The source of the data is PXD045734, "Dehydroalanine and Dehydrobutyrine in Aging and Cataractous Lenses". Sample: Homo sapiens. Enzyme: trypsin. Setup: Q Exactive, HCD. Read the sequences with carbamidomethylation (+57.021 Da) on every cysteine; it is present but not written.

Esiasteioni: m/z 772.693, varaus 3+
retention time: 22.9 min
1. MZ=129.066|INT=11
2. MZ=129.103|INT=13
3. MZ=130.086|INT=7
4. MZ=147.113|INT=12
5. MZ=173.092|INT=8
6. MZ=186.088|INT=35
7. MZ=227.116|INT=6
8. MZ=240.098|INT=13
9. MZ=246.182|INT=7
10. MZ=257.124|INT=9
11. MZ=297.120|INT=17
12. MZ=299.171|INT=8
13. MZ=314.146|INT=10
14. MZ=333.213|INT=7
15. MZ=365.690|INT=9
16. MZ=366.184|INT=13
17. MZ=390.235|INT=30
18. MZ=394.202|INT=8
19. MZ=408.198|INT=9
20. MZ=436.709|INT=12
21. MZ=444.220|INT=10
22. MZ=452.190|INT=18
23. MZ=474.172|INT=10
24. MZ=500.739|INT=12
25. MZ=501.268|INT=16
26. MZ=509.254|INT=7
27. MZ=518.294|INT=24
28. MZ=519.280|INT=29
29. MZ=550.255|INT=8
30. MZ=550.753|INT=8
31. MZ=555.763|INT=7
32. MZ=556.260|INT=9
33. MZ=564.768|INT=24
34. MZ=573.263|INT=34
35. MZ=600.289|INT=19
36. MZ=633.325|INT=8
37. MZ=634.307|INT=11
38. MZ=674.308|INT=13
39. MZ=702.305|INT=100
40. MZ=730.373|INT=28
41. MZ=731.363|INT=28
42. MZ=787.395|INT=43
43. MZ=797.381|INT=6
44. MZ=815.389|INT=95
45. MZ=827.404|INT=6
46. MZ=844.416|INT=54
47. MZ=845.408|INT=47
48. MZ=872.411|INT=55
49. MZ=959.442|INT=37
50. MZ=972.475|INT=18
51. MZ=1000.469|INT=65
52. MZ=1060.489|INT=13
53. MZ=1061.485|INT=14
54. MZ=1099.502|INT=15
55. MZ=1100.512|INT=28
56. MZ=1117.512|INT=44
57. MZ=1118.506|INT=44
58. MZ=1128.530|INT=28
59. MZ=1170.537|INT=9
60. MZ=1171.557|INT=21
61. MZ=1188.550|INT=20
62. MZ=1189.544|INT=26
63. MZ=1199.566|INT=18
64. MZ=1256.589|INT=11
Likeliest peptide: SREAEELGQQAGTN[Deamidated]GGPDQGSVK, probability 0.98
Calculated monoisotopic mass: 2315.0626 Da
Share of listed intensity explained: 81%
Bond coverage: 19 of 22
Protein: Gap junction alpha-8 protein (GJA8, P48165)
Position in protein: 108-130
Measured neutral mass: 2315.057 Da
Stretches of unproven order: S1-A4
What each peak is:
int AG	129.066
y1-H2O	129.103
y1-NH3	130.086
y1	147.113
int GQ	186.088
b2-NH3	227.116
y2	246.182
int QQ	257.124
int LGQ	299.171
int GQQ	314.146
y3	333.213
y7++	365.690
y4	390.235
y8++	394.202
b7++	408.198
b8++	436.709
b4	444.220
b9++	500.739
y5-NH3	501.268
y5	518.294
y12-H2O++	550.255
y12-H2O++ isotope	550.753
b10-H2O++	555.763
b10-NH3++	556.260
b10++	564.768
b5	573.263
b11++	600.289
y6	633.325
a6	674.308
b6	702.305
y7	730.373
y8	787.395
b7-H2O	797.381
b7	815.389
y9	844.416
b8	872.411
y10	959.442
a9	972.475
b9	1000.469
y11	1060.489
y11 isotope	1061.485
y12-H2O	1099.502
y12	1117.512
y12 isotope	1118.506
b10	1128.530
y13-H2O	1170.537
y13	1188.550
y13 isotope	1189.544
b11	1199.566
b12	1256.589